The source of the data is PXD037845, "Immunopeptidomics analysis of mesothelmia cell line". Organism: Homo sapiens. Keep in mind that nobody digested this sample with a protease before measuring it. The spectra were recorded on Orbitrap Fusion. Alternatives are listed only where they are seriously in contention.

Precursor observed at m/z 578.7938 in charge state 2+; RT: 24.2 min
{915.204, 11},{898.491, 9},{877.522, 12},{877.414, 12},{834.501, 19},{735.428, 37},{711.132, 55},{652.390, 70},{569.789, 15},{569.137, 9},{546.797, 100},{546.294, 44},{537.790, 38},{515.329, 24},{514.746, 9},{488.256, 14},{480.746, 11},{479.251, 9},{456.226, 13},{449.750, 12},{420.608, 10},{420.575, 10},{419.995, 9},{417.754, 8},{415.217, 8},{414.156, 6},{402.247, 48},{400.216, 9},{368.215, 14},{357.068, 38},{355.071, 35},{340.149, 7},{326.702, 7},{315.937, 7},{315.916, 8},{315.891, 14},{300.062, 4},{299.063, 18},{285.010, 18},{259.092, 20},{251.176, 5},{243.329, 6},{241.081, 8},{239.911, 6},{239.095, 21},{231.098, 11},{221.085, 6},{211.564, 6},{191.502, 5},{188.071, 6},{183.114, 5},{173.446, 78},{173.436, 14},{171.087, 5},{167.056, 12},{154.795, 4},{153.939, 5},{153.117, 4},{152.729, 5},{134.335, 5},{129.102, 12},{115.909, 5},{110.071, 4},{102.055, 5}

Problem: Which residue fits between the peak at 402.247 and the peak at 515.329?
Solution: The residue mass of leucine or isoleucine (L/I) is 113.084, which matches the gap of 113.082.

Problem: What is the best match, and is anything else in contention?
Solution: EEVM[Oxidation]HIRQV
Assignment confidence: 99%

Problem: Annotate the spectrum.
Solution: a1 (102.055), H immonium (110.071), a2 (231.098), b2-H2O (241.081), b2 (259.092), y5²⁺ (326.702), b3-H2O (340.149), y6-CH4SO²⁺ (368.215), y6²⁺ (400.216), y3 (402.247), y7-CH4SO²⁺ (417.754), y7²⁺ (449.750), b7²⁺ (456.226), y4 (515.329), parent-CH4SO²⁺ (546.797), parent-H2O²⁺ (569.789), y5 (652.390), y6-CH4SO (735.428), y7-CH4SO (834.501), y7 (898.491)

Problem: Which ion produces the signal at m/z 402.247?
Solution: The ion y3 accounts for m/z 402.247: the last 3 residues (RQV), charge 1+.

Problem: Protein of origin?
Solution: Protein spire homolog 1 (SPIRE1, Q08AE8), residues 561 to 569.

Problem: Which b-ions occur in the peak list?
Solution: b2 and b7.

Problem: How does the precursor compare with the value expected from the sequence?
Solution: Calculated m/z: 578.7926; error: +2.1 ppm.